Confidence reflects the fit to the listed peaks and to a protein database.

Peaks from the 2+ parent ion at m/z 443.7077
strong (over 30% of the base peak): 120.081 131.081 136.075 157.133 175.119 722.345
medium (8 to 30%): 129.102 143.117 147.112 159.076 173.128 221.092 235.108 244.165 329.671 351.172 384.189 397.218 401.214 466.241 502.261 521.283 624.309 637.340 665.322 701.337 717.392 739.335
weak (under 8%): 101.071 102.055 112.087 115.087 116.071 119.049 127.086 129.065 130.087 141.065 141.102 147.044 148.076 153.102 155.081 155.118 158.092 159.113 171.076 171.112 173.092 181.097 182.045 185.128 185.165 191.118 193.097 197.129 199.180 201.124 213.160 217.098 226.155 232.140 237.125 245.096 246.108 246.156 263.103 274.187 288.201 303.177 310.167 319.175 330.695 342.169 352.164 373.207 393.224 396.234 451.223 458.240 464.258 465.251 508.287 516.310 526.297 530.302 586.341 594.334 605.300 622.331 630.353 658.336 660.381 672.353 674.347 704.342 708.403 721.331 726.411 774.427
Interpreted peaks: y1 at 175.119, y2 at 232.140, y3 at 303.177, y4 at 466.241, y6 at 624.309, y7 at 739.335, b2 at 263.103, y1-NH3 at 158.092, y7-H2O at 721.331, a2 at 235.108, Imm-R-NH3 at 112.087, Imm-F at 120.081, Imm-Y at 136.075
Rank 1: FDGTYAGR
Match probability: 0.99
Modifications: none
Chemical formula: C39H55N11O13
Theoretical neutral mass: 885.3981 Da
Bonds covered: 6 of 7
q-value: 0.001
Observed mass: 885.401 Da
Residues the ladder does not order: G3-T4

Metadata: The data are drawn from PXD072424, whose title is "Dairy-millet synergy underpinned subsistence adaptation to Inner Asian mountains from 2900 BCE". Experimental condition: organism: Homo sapiens; material: dental calculus; extract: EDTA demineralization, FASP tryptic digest. The digesting enzyme was trypsin. Tandem mass spectra were obtained on Q Exactive HF.